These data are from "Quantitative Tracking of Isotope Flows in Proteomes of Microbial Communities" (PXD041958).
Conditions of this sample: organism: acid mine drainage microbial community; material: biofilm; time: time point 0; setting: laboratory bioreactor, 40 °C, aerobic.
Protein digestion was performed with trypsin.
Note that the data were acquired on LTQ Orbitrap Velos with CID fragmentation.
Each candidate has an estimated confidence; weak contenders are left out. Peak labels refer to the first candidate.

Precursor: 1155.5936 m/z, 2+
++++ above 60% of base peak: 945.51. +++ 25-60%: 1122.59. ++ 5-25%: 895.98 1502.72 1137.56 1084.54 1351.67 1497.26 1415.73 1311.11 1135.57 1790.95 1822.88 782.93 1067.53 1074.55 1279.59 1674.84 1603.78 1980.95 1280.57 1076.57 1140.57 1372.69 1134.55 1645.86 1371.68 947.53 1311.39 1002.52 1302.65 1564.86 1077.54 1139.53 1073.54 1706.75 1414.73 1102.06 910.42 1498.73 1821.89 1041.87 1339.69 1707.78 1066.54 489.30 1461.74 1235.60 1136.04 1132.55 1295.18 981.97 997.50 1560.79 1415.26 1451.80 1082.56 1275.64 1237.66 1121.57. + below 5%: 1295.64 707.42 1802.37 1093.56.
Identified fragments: 489.30 y5 | 707.42 y7 | 1295.64 y12 | 1564.86 y14 | 782.93 y14++ | 1790.95 y16 | 895.98 y16++ | 945.51 y17++ | 1076.57 y19++ | 1371.68 b12 | 1502.72 b13 | 1603.78 b14 | 1674.84 b15 | 1821.89 b16 | 1082.56 b20++ | 997.50 b9-H2O | 981.97 b18-NH3++ | 1073.54 b20-H2O++ | 1372.69 b12 iso1
Candidate: ASFDVPQ[Deamidated]IRENLMTAFSAIAK
Probability: 95%
Theoretical neutral mass: 2309.1726 Da | Share of listed intensity explained: 42% | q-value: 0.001 | Stretches of unproven order: A1-S2, F3-D4, P6-Q7, I8-R9, E10-L12, S17-A20